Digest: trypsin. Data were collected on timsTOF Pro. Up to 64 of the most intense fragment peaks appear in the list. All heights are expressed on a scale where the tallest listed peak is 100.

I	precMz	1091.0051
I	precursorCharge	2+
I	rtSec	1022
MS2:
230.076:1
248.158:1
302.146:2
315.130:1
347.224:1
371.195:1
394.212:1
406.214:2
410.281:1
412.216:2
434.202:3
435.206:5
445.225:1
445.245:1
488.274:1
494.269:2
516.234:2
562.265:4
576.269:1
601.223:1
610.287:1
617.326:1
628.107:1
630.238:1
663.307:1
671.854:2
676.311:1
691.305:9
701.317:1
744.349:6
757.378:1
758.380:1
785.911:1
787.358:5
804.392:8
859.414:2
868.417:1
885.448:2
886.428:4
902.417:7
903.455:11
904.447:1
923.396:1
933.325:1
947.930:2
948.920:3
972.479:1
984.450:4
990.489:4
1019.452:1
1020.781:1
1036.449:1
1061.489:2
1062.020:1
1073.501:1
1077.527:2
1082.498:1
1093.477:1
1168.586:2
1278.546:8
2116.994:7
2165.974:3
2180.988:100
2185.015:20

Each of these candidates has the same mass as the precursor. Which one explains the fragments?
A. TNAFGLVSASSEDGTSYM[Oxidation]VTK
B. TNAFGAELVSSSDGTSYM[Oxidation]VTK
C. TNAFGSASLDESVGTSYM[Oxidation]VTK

Candidate B, TNAFGAELVSSSDGTSYM[Oxidation]VTK. Matched b and y ion counts: 7 for A, 14 for B and 8 for C.

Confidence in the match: 0.99
Ions assigned: y2 at 248.158 | y3 at 347.224 | b4 at 434.202 | y4 at 494.269 | b6 at 562.265 | a7 at 663.307 | b7 at 691.305 | y6 at 744.349 | b8-17 at 787.358 | b8 at 804.392 | b9-18 at 885.448 | b9-17 at 886.428 | y8 at 902.417 | b9 at 903.455 | y18^2+ at 947.930 | b10-18 at 972.479 | b10 at 990.489 | b11 at 1077.527 | precursor-17^2+ at 1082.498 | y12 at 1278.546 | precursor at 2180.988